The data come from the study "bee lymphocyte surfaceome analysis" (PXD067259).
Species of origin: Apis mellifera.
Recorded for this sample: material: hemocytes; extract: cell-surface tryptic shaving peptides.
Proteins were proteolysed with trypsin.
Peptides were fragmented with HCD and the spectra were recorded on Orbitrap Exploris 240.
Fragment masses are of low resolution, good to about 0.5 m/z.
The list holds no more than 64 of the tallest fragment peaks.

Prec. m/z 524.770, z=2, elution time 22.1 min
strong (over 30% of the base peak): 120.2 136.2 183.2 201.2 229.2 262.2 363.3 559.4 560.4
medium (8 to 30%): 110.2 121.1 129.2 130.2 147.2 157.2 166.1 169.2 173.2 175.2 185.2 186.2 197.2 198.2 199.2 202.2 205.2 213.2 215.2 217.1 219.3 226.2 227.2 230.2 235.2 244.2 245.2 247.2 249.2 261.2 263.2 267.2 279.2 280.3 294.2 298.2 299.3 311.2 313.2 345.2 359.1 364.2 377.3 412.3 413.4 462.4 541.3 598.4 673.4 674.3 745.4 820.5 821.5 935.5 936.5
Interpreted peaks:
ion	m/z
immonium F	120.2
y5	559.4
a2	201.2
y3	363.3
b2	229.2
y2	262.2
y5 isotope	560.4
y1-18	129.2
y1	147.2
y7	820.5
y8	935.5
y6	673.4
y3 isotope	364.2
y7 isotope	821.5
y8 isotope	936.5
y5-18	541.3
y2-17	245.2
y4	462.4
y6 isotope	674.3
y3-18	345.2
y2-18	244.2
Sequence: LDFNPVTDK
Assignment confidence: 0.99
Mods: none | Monoisotopic mass: 1047.5237 Da | Bond coverage: 8 of 8 | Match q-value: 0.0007 | Protein: Aconitate hydratase, mitochondrial (408446, A0A7M7R2P2) | Protein's organism: Apis mellifera | Observed mass: 1047.525 Da